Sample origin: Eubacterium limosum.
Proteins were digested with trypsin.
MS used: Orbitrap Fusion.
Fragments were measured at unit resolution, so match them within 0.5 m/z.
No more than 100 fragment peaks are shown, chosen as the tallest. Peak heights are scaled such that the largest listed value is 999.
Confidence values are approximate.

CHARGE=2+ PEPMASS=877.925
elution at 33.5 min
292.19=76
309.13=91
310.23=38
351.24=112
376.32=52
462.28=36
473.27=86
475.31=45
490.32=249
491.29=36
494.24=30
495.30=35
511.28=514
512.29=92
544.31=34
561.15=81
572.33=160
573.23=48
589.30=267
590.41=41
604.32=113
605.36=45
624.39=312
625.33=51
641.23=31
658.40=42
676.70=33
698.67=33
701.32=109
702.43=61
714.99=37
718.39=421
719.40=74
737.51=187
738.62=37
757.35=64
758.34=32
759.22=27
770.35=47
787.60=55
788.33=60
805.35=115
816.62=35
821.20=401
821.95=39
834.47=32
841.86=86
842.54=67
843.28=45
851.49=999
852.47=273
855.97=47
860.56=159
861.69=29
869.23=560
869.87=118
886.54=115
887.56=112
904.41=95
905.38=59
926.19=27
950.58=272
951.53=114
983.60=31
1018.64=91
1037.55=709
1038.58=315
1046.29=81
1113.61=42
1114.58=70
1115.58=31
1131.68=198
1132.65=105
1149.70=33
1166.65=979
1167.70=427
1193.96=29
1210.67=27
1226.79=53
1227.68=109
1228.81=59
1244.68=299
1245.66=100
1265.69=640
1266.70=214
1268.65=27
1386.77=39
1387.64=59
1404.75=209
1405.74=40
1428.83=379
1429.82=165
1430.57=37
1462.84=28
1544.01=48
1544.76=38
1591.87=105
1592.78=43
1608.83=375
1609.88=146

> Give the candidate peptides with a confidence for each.
1. NPDYVESVNLIC(cam)GFK	0.99

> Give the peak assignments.
351.24: y3
511.28: y4
624.39: y5
737.51: y6
851.49: y7
950.58: y8
1037.55: y9
1166.65: y10
1265.69: y11
1428.83: y12
714.99: y12++
821.20: y14++
490.32: b4
589.30: b5
718.39: b6
805.35: b7
904.41: b8
1018.64: b9
1131.68: b10
1244.68: b11
1404.75: b12
1608.83: b14
494.24: y4-NH3
834.47: y7-NH3
1149.70: y10-NH3
309.13: b3-H2O
473.27: b4-NH3
572.33: b5-NH3
701.32: b6-NH3
788.33: b7-NH3
886.54: b8-H2O
1113.61: b10-H2O
1114.58: b10-NH3
1226.79: b11-H2O
1227.68: b11-NH3
1386.77: b12-H2O
1387.64: b12-NH3
1591.87: b14-NH3
462.28: a4
869.23: p-H2O++
491.29: b4 isotope
512.29: y4 isotope
573.23: b5-NH3 isotope
590.41: b5 isotope
625.33: y5 isotope
702.43: b6-NH3 isotope
738.62: y6 isotope
852.47: y7 isotope
905.38: b8 isotope
951.53: y8 isotope
1038.58: y9 isotope
1115.58: b10-NH3 isotope
1132.65: b10 isotope
1167.70: y10 isotope
1228.81: b11-NH3 isotope
1245.66: b11 isotope
1266.70: y11 isotope
1405.74: b12 isotope
1429.82: y12 isotope
1592.78: b14-NH3 isotope
1609.88: b14 isotope

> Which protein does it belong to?
Anaerobic sulfite reductase subunit B (asrB_1, A0A6N3H4P5), residues 126 to 140 (other genes whose proteins hold it: 1).

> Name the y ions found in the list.
y3, y4, y5, y6, y7, y8, y9, y10, y11, y12 and y14.

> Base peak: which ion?
Ion: y7. m/z: 851.49. Corresponds to the last 7 residues (NLICGFK), charge 1+.

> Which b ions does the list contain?
b4, b5, b6, b7, b8, b9, b10, b11, b12 and b14.